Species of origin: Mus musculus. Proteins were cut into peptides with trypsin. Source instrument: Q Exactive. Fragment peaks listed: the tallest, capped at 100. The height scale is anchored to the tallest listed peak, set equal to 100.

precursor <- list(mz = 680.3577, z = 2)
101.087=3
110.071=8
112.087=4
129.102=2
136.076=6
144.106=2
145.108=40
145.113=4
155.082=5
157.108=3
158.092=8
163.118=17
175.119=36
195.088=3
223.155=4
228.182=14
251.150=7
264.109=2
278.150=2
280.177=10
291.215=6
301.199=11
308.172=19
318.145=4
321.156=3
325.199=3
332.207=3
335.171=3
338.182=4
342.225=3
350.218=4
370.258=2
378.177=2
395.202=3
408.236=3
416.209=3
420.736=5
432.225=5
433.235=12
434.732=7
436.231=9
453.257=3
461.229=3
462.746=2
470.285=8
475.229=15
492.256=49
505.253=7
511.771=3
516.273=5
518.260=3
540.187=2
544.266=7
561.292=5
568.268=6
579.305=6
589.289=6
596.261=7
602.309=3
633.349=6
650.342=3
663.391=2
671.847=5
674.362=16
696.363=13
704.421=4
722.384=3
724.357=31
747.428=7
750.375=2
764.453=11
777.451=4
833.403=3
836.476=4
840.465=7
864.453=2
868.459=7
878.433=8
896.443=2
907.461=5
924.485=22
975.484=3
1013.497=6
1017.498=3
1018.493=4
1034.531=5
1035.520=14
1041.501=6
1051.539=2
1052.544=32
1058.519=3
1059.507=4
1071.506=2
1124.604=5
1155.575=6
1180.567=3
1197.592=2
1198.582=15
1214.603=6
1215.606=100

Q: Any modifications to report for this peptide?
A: Yes, an iTRAQ 4-plex tag on the N-terminus, carbamidomethylation on C3 and an iTRAQ 4-plex tag on K4.

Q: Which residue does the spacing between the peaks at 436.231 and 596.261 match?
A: The two peaks differ by 160.030; this matches cysteine (C) with carbamidomethylation, residue mass 160.031.

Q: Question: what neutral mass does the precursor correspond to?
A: Subtract 1.00728 from the m/z and multiply the result by 2: 1358.701 Da.

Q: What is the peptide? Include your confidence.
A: (+144.10)-YQC(+57.02)K(+144.10)PGYR
Assignment confidence: very strong, 99%
Next best: none in contention

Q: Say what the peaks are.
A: 112.09 imm. R-NH3; 136.08 imm. Y; 145.11 whole tag; 157.11 y1-H2O; 158.09 y1-NH3; 175.12 y1; 280.18 a1; 308.17 b1; 318.15 internal PGY; 321.16 y2-NH3; 338.18 y2; 378.18 y3-NH3; 395.20 y3; 408.24 a2; 434.73 b4(2+); 436.23 b2; 462.75 y6(2+); 475.23 y4-NH3; 492.26 y4; 511.77 b6(2+); 518.26 y7-NH3(2+); 561.29 internal QC(+57.02)K(+144.10); 568.27 a3; 596.26 b3; 671.85 parent-NH3(2+); 747.43 y5-NH3; 764.45 y5; 840.47 a4; 868.46 b4; 907.46 y6-NH3; 924.49 y6; 1035.52 y7-NH3; 1052.54 y7

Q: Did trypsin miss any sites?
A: Missed sites: 0.

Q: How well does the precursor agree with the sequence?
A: Error in ppm: 0.0 (calculated m/z 680.3577).

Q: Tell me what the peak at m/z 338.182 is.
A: The signal at m/z 338.182 corresponds to y2, namely the last 2 residues (YR), charge 1+.